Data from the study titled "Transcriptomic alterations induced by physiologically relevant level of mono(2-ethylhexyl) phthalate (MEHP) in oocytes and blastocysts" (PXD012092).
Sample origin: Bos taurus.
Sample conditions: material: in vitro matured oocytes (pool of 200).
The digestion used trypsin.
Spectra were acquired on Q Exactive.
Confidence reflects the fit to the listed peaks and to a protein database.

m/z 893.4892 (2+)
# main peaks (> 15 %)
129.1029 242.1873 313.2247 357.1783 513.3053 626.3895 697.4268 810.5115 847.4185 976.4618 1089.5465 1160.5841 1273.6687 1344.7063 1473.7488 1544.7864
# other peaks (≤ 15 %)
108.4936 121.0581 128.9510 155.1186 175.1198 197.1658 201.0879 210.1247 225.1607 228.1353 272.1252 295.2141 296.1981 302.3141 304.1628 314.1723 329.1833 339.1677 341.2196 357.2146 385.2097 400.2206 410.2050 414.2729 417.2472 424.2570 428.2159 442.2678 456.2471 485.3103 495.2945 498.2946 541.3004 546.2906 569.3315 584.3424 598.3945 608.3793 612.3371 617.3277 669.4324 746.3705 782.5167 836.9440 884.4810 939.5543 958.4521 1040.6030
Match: LKAEALAIETEAELER, probability 99%
PTMs: none; Formula: C77H132N20O28; Precursor mass error: +6.6 ppm; Share of listed intensity explained: 80%; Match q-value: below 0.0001; Organism: Bos taurus; Measured neutral mass: 1784.964 Da; Order not shown by the fragments: none
Annotated peaks: y1+ at 175.1198, internal AE at 201.0879, b2-NH3+ at 225.1607, b2+ at 242.1873, internal AEA at 272.1252, b3-H2O+ at 295.2141, b3-NH3+ at 296.1981, y2+ at 304.1628, b3+ at 313.2247, internal EAL at 314.1723, internal KAE at 329.1833, internal AEAL at 385.2097, y3-NH3+ at 400.2206, a4+ at 414.2729, y3+ at 417.2472, b4-H2O+ at 424.2570, b4+ at 442.2678, a5+ at 485.3103, b5-H2O+ at 495.2945, b5+ at 513.3053, y4+ at 546.2906, a6+ at 598.3945, b6-H2O+ at 608.3793, b12-NH3++ at 612.3371, y5+ at 617.3277, b6+ at 626.3895, a7+ at 669.4324, b7+ at 697.4268, y6+ at 746.3705, a8+ at 782.5167, b8+ at 810.5115, y15++ at 836.9440, y7+ at 847.4185, p-H2O++ at 884.4810, b9+ at 939.5543, y8-H2O+ at 958.4521, y8+ at 976.4618, b10+ at 1040.6030, y9+ at 1089.5465, y10+ at 1160.5841, y11+ at 1273.6687, y12+ at 1344.7063, y13+ at 1473.7488, y14+ at 1544.7864